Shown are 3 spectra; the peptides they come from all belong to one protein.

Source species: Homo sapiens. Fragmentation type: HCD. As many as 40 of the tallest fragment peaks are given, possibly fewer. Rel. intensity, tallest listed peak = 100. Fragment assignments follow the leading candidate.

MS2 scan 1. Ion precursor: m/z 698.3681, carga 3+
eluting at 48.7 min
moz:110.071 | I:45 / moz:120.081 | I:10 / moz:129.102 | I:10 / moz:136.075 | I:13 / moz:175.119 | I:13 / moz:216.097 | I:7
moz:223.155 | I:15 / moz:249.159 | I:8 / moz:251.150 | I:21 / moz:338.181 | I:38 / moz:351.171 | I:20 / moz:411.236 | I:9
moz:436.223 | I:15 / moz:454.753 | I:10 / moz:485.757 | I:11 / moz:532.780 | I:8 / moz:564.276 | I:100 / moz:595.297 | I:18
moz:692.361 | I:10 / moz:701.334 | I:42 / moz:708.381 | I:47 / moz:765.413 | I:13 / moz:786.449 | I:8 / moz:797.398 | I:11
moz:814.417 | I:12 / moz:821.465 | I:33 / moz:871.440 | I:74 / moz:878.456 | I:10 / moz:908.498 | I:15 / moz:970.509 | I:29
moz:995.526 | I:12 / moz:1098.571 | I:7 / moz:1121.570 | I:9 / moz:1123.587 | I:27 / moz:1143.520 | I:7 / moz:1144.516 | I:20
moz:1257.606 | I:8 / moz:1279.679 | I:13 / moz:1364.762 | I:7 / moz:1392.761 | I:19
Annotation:
y1+ 175.119
y2+ 338.181
y4+ 564.276
y5+ 701.334
y5++ 351.171
y6+ 814.417
y7+ 871.440
y7++ 436.223
y8+ 970.509
y8++ 485.757
y9+ 1098.571
b4+ 595.297
b5+ 708.381
b6+ 821.465
b6++ 411.236
b7+ 908.498
b7++ 454.753
b8+ 995.526
b9+ 1123.587
b11+ 1279.679
b12+ 1392.761
b13++ 765.413
b15++ 878.456
y6-NH3+ 797.398
a12+ 1364.762
prec-H2O+++ 692.361
internal SQ 216.097
internal LH-CO 223.155
internal LH 251.150
imm. H 110.071
imm. F 120.081
imm. Y 136.075
Ranking: {"RQYFLLSSQVGLHPEYR": 0.99}

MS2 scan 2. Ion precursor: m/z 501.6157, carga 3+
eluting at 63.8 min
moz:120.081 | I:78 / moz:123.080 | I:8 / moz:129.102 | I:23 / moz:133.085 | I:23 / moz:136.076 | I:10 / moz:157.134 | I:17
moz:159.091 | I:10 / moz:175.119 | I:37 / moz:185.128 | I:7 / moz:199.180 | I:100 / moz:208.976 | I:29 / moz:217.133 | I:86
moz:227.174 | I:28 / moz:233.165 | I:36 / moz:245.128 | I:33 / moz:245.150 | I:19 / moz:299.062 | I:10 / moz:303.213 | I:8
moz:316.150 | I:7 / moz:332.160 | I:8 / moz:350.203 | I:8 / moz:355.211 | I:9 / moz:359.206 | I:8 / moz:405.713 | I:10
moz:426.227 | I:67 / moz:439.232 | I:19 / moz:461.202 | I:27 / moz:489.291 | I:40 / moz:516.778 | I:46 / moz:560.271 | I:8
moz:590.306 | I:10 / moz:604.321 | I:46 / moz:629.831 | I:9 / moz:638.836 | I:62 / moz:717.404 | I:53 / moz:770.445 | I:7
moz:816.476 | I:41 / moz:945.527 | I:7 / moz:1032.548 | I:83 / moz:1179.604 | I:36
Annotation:
y1+ 175.119
y2+ 303.213
y3+ 489.291
y3++ 245.150
y4+ 604.321
y5+ 717.404
y5++ 359.206
y6+ 816.476
y7+ 945.527
y8+ 1032.548
y8++ 516.778
y9+ 1179.604
y9++ 590.306
y10++ 638.836
y10+++ 426.227
b2+ 227.174
y5-H2O++ 350.203
y10-H2O++ 629.831
a2+ 199.180
internal PF-CO 217.133
internal PF 245.128
internal SEV 316.150
internal PFS 332.160
internal PFSE 461.202
internal PFSEV 560.271
imm. F 120.081
imm. W 159.091
Ranking: {"ILPFSEVLDWKR": 0.99}

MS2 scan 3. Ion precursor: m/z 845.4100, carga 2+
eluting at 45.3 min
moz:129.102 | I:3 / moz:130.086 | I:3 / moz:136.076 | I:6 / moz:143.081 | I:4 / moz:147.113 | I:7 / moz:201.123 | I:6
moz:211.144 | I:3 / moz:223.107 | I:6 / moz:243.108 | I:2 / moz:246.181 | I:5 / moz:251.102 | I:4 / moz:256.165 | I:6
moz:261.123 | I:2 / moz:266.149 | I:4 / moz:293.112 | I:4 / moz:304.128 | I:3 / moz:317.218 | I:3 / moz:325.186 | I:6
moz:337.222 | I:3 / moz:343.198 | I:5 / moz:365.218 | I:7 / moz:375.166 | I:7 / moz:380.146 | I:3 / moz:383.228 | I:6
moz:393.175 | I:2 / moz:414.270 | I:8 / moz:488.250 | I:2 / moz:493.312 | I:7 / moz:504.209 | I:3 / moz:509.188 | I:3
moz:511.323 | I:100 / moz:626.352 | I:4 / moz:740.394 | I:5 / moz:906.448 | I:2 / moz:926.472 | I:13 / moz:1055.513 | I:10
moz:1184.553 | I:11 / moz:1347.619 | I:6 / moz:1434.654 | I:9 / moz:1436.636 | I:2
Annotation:
y1+ 147.113
y2+ 246.181
y3+ 317.218
y4+ 414.270
y5+ 511.323
y6+ 626.352
y7+ 740.394
y8+ 926.472
y9+ 1055.513
y10+ 1184.553
y11+ 1347.619
y12+ 1434.654
b2+ 143.081
b3+ 256.165
b4+ 343.198
y1-H2O+ 129.102
y1-NH3+ 130.086
b4-H2O+ 325.186
b5-H2O+ 488.250
internal IS 201.123
internal SY-CO 223.107
internal SY 251.102
internal PPA 266.149
internal YE 293.112
internal PPAV 365.218
internal SYE 380.146
internal SYEE 509.188
imm. Y 136.076
Ranking: {"AAISYEEWNDPPAVK": 0.99}

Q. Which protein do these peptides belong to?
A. Exostosin-2 (EXT2, Q93063).

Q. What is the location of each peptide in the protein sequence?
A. RQYFLLSSQVGLHPEYR (250-266), ILPFSEVLDWKR (349-360), AAISYEEWNDPPAVK (422-436).

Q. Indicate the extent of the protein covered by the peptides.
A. 44 of its 718 residues (6%).